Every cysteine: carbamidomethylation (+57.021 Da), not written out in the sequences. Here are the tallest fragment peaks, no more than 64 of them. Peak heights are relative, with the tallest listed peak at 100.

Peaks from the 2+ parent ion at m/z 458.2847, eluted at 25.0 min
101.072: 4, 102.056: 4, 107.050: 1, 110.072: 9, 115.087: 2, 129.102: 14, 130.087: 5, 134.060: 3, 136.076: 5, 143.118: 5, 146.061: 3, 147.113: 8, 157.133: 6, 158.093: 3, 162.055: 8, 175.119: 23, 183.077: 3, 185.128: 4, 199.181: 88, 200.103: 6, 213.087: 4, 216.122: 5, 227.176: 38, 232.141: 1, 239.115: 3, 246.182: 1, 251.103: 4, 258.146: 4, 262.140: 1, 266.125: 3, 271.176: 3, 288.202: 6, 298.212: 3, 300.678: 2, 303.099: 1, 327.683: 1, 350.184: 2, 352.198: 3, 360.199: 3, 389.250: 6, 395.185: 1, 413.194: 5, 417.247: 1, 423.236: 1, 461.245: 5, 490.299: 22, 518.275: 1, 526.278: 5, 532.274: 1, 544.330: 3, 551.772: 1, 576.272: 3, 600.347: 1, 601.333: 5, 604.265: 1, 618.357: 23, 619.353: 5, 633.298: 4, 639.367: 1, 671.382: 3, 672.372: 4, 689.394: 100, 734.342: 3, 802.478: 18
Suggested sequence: LLAQTTLR, probability 99%
Explained intensity: 71%
Order not fixed by the main ion series: none
Fragment matches:
y1: 175.119
y2: 288.202
y3: 389.250
y4: 490.299
y5: 618.357
y6: 689.394
y7: 802.478
b2: 227.176
b3: 298.212
y1-NH3: 158.093
y2-NH3: 271.176
y5-H2O: 600.347
y5-NH3: 601.333
y5-H2O++: 300.678
y6-H2O: 671.382
y6-NH3: 672.372
a2: 199.181
LA-CO internal: 157.133
LA internal: 185.128
AQ internal: 200.103
imm Q: 101.072

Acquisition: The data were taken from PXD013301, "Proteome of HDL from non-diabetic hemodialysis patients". The origin of the sample is Homo sapiens. The study characterises the protein composition of HDL particles isolated from plasma of non-diabetic hemodialysis patients and compares it with HDL from healthy potential kidney donors. Label-free quantification identifies HDL proteins that are more or less abundant in hemodialysis patients. The sample: material: HDL from plasma; clinical group: healthy control (potential kidney donor). Proteins were cut into peptides with trypsin. What were the spectra measured on? Q Exactive.